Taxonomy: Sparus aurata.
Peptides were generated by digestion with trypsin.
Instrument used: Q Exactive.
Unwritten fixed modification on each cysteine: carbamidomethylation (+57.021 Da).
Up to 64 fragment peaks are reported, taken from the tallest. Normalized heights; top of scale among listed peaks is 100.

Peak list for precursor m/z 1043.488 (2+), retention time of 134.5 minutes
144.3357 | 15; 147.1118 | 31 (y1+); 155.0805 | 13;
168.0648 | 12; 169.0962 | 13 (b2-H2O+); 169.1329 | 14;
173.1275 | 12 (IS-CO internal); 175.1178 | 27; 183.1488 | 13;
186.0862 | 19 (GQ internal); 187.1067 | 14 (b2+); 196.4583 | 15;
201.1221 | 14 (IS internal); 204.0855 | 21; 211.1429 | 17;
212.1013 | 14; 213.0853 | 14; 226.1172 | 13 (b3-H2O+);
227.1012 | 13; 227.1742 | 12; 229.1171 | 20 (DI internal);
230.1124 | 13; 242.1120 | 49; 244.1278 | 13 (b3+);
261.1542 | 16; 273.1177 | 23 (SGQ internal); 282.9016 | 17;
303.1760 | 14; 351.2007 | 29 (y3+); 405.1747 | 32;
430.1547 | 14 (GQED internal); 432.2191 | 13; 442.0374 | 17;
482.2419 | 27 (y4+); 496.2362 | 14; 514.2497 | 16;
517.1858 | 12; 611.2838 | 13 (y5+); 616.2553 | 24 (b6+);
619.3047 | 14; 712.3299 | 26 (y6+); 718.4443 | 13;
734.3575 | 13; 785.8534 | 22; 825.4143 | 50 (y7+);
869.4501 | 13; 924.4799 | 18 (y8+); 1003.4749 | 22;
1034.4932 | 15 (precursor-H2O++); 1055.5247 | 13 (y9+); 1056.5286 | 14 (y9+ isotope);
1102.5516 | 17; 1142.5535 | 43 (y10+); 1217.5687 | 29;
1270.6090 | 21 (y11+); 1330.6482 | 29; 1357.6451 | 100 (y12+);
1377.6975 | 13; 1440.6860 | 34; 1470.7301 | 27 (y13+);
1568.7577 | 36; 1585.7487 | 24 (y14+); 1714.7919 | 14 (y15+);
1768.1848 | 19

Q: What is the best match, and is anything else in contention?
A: VSGQEDISQSMVLTEMGFK, probability 0.90

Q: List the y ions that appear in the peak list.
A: y1, y3, y4, y5, y6, y7, y8, y9, y10, y11, y12, y13, y14 and y15.

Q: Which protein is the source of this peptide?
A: Inositol-1-monophosphatase (IMPA1, A0A671WDT3), residues 148 to 166.

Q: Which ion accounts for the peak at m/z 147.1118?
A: mz=147.1118; ion=y1+; description=the last residue (K), charge 1+